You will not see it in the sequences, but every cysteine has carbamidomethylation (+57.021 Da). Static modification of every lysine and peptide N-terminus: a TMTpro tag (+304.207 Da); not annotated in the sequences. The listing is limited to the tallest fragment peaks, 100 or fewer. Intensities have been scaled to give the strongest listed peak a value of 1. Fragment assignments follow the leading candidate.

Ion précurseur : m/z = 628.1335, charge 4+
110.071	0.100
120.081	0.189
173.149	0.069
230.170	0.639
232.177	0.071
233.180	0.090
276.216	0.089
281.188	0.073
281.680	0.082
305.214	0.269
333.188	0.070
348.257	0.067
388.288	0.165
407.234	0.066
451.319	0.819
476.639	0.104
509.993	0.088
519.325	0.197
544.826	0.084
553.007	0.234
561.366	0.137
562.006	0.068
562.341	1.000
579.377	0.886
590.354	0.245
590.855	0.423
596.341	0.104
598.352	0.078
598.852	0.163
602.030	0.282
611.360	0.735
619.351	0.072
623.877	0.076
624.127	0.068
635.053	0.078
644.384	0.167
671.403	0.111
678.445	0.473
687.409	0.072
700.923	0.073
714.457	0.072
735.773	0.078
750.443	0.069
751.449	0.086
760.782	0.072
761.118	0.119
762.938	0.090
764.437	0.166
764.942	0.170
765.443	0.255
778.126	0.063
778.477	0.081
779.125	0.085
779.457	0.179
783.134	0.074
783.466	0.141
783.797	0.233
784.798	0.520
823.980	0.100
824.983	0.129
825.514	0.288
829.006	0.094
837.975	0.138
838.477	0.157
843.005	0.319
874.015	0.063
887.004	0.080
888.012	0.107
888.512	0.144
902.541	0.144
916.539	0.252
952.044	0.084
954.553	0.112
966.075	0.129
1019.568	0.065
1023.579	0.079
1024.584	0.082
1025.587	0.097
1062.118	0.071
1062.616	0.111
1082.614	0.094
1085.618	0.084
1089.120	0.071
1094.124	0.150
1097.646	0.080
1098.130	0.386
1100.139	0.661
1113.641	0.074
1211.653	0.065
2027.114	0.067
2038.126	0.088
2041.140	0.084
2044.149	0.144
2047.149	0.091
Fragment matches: 451.319 = y1+, 579.377 = y2+, 678.445 = y3+, 825.514 = y4+, 954.553 = y5+, 1082.614 = y6+, 1211.653 = y7+, 887.004 = y9++, 714.457 = b4++, 476.639 = b4+++, 778.477 = b5++, 519.325 = b5+++, 843.005 = b6++, 562.341 = b6+++, 916.539 = b7++, 611.360 = b7+++, 966.075 = b8++, 644.384 = b8+++, 561.366 = y2-H2O+, 281.680 = y2-NH3++, 623.877 = precursor-NH3++++, 120.081 = F immonium, 305.214 = tag ion, 624.127 = precursor-NH3++++ iso1
Hits:
1. KKEEQEFVQK 0.99
Mods: only the fixed ones; Share of listed intensity explained: 41%; Backbone bonds with an ion: 8 of 9; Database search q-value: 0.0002; Protein's organism: Homo sapiens; Order not shown by the fragments: K2-E3

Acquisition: The sample material stems from Homo sapiens. Conditions of this sample: material: cells. Proteins were proteolysed with trypsin. Fragmentation technique: HCD.